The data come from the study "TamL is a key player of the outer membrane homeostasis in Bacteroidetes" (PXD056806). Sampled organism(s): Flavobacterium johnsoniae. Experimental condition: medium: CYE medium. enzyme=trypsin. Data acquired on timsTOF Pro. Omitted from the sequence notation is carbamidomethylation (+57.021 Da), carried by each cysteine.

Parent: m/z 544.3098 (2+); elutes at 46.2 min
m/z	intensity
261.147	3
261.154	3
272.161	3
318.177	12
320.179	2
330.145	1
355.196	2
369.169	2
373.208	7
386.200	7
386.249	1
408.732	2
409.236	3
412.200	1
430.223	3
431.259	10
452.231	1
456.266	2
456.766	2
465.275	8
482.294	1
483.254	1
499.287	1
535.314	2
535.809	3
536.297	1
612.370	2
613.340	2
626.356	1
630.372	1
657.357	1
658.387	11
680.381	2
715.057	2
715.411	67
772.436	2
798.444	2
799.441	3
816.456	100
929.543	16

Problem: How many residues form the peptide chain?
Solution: Peptide length = 12 residues.

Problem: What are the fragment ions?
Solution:
- y(3), 261.154
- b(3), 272.161
- y(4), 318.177
- b(4)-H2O, 355.196
- b(4), 373.208
- internal TGLN, 386.200
- y(9)++, 408.732
- b(5), 430.223
- y(5), 431.259
- y(10)-H2O++, 456.266
- y(10)-NH3++, 456.766
- y(10)++, 465.275
- b(7), 657.357
- y(7), 658.387
- y(8), 715.411
- y(9)-H2O, 798.444
- y(9)-NH3, 799.441
- y(9), 816.456
- y(10), 929.543

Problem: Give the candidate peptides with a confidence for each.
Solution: SAITGLNIGGGK
Chance of being right: 99%

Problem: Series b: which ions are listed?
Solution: b3, b4, b5 and b7.

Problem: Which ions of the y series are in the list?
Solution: y3, y4, y5, y7, y8, y9 and y10.

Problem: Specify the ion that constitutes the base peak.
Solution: It is y(9) at m/z 816.456: the last 9 residues (TGLNIGGGK), charge 1+.

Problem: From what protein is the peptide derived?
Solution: Leucine dehydrogenase (SAMN05444388_10660, A0A1M5PV76), residues 108 to 119 (other genes whose proteins hold it: 1).